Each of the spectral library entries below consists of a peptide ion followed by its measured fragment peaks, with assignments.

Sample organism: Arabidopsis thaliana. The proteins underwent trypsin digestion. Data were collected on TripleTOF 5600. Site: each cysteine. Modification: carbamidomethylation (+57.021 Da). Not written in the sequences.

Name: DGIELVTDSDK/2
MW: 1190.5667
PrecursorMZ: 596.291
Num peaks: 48
101.072 4
120.078 4
130.085 4 y1-NH3
136.062 5
156.077 4
181.059 4
215.143 7
217.088 5
225.122 5
243.138 6
258.141 17 a3
262.149 5
287.058 10
288.064 11
331.166 5 y3-H2O
346.160 5
349.165 8 y3
415.189 6 b4
419.134 7
434.113 5
434.146 5
464.197 12 y4
497.921 5
528.259 5 b5
547.234 8 y5-H2O
565.250 28 y5
578.288 5
627.330 5 b6
645.270 4
664.311 28 y6
706.293 8
715.395 4
759.367 4
777.390 25 y7
780.814 4
819.385 11
888.434 20 y8-H2O
906.441 100 y8
947.449 5
972.488 2
972.536 2
1094.476 2
1094.536 2
1170.370 2
1268.276 2
1325.613 2
1407.948 2
1408.026 2
Posterior probability: 0.99

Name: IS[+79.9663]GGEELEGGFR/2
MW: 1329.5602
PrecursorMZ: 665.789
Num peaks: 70
102.054 2 immonium E
113.079 2
120.084 2 immonium F
129.102 2
173.124 15
183.124 2
184.134 2
195.118 2
221.098 2
246.074 3
250.116 4
259.089 4
313.118 2
338.141 7
341.106 7
363.168 2
381.174 5
394.175 3
399.182 4
436.232 13 y4
470.155 5
491.223 5
499.246 4
562.283 4
565.266 23 y5
572.782 18
584.333 4
616.330 11
616.799 45 p-H3PO4 2+
617.311 13
622.331 13
654.305 8
660.008 7
677.288 6
678.364 10 y6
753.392 4
794.394 4
797.968 4
807.391 14 y7
808.445 3
829.944 4
832.504 4
833.487 7
900.468 4
902.493 4
913.436 3
936.446 4 y8
972.446 3
993.473 7 y9
1013.552 2
1031.544 4
1050.472 7 y10
1076.514 2
1103.558 2
1104.466 3
1112.503 2
1119.490 7 y11-H3PO4
1129.499 5
1147.502 100
1148.478 9
1148.545 4
1358.534 1
1490.759 1
1492.757 1
1537.464 1
1576.376 1
1577.644 1
1603.759 1
1606.851 1
1707.841 1
Posterior probability: 0.99

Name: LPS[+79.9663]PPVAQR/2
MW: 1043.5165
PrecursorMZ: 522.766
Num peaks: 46
112.052 5
136.062 7
139.086 8
152.057 10
167.078 18
175.117 10 y1
195.078 5
264.135 13
265.054 11
268.161 6
286.148 7 y2-NH3
292.124 6
303.176 7 y2
306.214 6
334.201 6 y6 2+
357.184 11 y3-NH3
368.711 36 y7-H3PO4 2+
374.212 18 y3
378.141 28 b3
417.233 8 y8-H3PO4 2+
422.237 14
442.229 7
472.233 13
473.284 27 y4
486.271 6
548.276 3
553.299 7 y5-NH3
562.323 2
570.336 96 y5
607.347 3
650.358 3 y6-NH3
667.388 100 y6
718.392 2
736.415 34 y7-H3PO4
746.394 2
754.439 2
764.406 63
765.394 6
833.459 15 y8-H3PO4
834.382 8 y7
878.145 2
931.451 26 y8
1174.480 1
1221.542 1
1221.670 1
1290.037 1
Posterior probability: 0.99